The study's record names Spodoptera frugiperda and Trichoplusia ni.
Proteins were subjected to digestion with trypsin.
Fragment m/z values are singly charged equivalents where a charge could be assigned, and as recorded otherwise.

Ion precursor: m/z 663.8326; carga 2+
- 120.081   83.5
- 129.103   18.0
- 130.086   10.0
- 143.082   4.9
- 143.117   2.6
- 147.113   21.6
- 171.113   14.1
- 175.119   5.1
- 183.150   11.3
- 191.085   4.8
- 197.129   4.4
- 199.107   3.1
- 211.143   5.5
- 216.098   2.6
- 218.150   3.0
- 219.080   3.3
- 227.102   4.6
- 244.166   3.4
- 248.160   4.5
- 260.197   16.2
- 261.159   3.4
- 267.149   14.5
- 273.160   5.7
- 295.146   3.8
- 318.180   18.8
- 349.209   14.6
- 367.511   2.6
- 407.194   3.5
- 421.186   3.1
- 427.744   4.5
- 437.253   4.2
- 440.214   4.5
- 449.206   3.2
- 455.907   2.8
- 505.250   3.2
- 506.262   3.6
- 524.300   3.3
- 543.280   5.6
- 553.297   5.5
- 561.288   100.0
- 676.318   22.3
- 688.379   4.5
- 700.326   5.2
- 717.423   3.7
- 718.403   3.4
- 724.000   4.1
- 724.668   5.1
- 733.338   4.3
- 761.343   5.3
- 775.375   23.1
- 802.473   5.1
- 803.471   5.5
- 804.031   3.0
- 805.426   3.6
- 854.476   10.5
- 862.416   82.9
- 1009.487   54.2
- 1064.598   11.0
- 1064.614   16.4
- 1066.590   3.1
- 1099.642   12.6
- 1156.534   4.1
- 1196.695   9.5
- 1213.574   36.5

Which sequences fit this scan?
IGFFSVDPDTTK (prob. 99%)

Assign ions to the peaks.
y1 147.113; y2 248.160; y3 349.209; y5 561.288; y6 676.318; y7 775.375; y8 862.416; y9 1009.487; y9++ 505.250; y11 1213.574; b2 171.113; b3 318.180; y1-H2O 129.103; y1-NH3 130.086; y5-H2O 543.280; a2 143.117; internal FF-CO 267.149; internal FF 295.146; internal FSVD 449.206; imm(F) 120.081

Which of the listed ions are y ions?
y1, y2, y3, y5, y6, y7, y8, y9 and y11.